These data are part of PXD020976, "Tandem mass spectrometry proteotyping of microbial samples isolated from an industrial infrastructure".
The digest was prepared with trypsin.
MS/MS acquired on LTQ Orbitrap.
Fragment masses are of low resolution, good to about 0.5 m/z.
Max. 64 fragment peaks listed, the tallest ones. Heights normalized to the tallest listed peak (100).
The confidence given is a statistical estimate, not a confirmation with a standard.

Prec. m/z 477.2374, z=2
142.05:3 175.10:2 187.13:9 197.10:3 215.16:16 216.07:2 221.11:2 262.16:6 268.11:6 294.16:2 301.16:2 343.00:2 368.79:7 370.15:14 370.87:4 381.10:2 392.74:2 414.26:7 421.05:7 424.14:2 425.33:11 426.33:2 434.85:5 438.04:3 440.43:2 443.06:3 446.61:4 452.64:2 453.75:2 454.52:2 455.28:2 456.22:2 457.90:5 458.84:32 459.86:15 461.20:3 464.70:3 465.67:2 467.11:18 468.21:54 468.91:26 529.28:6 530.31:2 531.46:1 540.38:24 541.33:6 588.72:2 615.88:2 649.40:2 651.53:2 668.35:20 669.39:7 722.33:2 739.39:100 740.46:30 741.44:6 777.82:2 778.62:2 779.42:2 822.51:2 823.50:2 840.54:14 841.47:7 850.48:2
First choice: ITAQDYSR, probability 99%
PTMs: none | Molecular formula: C40H64N12O15 | Theoretical neutral mass: 952.4614 Da | Error: -1.2 ppm | Intensity explained: 63% | Backbone bonds with an ion: 7 of 7 | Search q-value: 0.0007 | Protein: 5-methyltetrahydropteroyltriglutamate--homocysteine S-methyltransferase (LEL_09810, A0A162LFQ0) | Protein positions: 408-415 | Stretches of unproven order: none
Explained peaks: 739.39 [y6], 468.21 [precursor-H2O^2], 740.46 [y6 isotope], 540.38 [y4], 668.35 [y5], 215.16 [b2], 370.15 [y6^2], 840.54 [y7], 425.33 [y3], 187.13 [a2], 841.47 [y7 isotope], 669.39 [y5 isotope], 414.26 [b4], 262.16 [y2], 541.33 [y4 isotope], 529.28 [b5], 197.10 [b2-H2O], 426.33 [y3 isotope], 779.42 [b7], 722.33 [y6-NH3], 530.31 [b5 isotope]